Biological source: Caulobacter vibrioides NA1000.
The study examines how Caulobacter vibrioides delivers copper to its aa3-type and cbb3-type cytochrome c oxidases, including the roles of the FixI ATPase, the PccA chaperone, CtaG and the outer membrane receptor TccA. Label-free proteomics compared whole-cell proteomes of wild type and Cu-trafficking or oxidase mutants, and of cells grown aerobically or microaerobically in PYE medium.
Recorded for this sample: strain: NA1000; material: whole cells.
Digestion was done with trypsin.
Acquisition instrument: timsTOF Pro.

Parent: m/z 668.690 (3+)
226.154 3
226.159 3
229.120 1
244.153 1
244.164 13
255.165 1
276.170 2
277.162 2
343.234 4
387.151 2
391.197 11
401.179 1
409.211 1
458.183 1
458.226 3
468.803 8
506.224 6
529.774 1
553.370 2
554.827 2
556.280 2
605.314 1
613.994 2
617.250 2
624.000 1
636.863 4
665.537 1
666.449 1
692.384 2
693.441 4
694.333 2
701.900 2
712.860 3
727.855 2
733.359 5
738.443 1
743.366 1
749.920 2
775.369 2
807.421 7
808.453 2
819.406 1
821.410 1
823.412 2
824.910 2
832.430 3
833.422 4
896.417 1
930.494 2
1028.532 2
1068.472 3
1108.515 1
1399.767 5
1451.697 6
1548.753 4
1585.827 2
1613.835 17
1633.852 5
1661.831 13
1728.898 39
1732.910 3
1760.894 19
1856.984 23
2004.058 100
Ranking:
1) FKDDVQYGDNRLPIVPK (confidence 99%)
PTMs: none | Elemental formula: C91H142N24O27 | Bonds covered: 13 of 16 | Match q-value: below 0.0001 | Protein match: TonB dependent receptor (CCNA_03615, A0A0H3CDK2) | Residues: 567-583 | Species: Caulobacter vibrioides | Order not fixed by the main ion series: G8-D9, N10-R11, P16-K17
Marked peaks: 226.15 y2-H2O, 244.16 y2, 276.17 b2, 343.23 y3, 391.20 b3, 458.23 int. KDDV, 468.80 y8++, 506.22 b4, 553.37 y5, 554.83 y10++, 666.45 y6, 733.36 b6, 749.92 y13++, 807.42 y14++, 896.42 b7, 1068.47 b9, 1399.77 y12, 1451.70 b12, 1548.75 b13, 1661.83 b14, 1728.90 y15, 1732.91 a15, 1760.89 b15, 1856.98 y16, 2004.06 p